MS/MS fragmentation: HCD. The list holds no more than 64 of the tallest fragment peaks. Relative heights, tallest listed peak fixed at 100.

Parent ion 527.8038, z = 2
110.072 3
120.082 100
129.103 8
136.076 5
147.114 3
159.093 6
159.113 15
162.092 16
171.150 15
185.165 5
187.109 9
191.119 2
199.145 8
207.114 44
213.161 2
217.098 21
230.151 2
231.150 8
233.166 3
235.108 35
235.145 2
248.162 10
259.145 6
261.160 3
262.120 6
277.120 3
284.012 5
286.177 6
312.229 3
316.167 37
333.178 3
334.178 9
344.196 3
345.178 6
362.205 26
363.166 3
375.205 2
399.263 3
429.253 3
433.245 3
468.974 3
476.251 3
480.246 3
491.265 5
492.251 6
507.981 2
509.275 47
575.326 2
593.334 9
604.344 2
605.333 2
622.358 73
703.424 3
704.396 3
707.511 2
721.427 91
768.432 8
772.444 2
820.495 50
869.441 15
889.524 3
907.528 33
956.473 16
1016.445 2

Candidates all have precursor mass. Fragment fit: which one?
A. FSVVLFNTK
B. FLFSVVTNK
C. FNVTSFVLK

The answer is A, FSVVLFNTK. Count of matched b and y ions: 11 for A, 4 for B and 3 for C.

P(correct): 99%
Fragment matches: y1 = 147.114; y2 = 248.162; y3 = 362.205; y4 = 509.275; y5 = 622.358; y6 = 721.427; y7 = 820.495; y8 = 907.528; b2 = 235.108; b3 = 334.178; b4 = 433.245; y1-H2O = 129.103; y2-H2O = 230.151; y3-H2O = 344.196; y3-NH3 = 345.178; y4-H2O = 491.265; y4-NH3 = 492.251; y5-H2O = 604.344; y5-NH3 = 605.333; y6-H2O = 703.424; y6-NH3 = 704.396; y8-H2O = 889.524; b2-H2O = 217.098; b3-H2O = 316.167; a2 = 207.114; int. SV-CO = 159.113; int. VV-CO = 171.150; int. VL-CO = 185.165; int. SV = 187.109; int. VV = 199.145; int. VL = 213.161; int. LF-CO = 233.166; int. LF = 261.160; int. FN = 262.120; int. SVV = 286.177; int. VVL = 312.229; int. FNT = 363.166; int. LFN = 375.205; int. SVVL = 399.263; int. LFNT = 476.251; imm. F = 120.082